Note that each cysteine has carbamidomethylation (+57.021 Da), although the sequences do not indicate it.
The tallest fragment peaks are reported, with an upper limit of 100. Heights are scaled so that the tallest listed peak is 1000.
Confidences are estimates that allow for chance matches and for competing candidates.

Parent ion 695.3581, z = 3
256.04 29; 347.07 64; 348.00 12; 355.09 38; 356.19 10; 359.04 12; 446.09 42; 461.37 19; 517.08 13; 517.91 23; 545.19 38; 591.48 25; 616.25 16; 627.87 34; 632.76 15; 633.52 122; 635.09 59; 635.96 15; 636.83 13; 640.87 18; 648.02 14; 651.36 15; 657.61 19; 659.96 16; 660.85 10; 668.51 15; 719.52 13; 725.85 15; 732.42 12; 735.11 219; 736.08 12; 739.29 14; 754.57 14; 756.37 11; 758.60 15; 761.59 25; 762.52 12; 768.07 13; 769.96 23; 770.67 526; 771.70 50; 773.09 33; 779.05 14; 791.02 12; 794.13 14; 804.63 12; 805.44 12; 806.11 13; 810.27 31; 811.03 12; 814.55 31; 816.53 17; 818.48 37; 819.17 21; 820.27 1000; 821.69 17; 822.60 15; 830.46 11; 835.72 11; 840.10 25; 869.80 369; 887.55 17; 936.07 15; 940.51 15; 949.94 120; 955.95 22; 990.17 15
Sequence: DACVVAVTSFISPYRKDR
Reliability: secure, 99%
Lower-ranked matches: none close
Mass error: +0.2 ppm | Matched intensity: 73% | Measured neutral mass: 2083.052 Da | Order taken from the database: D1-A2, V7-T8, I11-R18
Peak identities:
* 347.07 = b3
* 446.09 = b4
* 517.91 = y8++
* 545.19 = b5
* 591.48 = y9++
* 633.52 = y16+++
* 635.09 = y10++
* 735.11 = y12++
* 770.67 = y13++
* 820.27 = y14++
* 869.80 = y15++
* 949.94 = y16++

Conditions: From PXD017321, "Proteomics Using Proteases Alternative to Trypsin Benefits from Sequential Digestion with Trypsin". Material from Schizosaccharomyces pombe OY26 was analysed. The sample: strain: oy26; material: whole cell lysate; extract: in-gel digest with AspN. Peptides were generated by digestion with Asp-N. Mass spectrometer: LTQ Orbitrap Elite. Fragmentation method: CID. Fragments were measured at unit resolution, so match them within 0.5 m/z.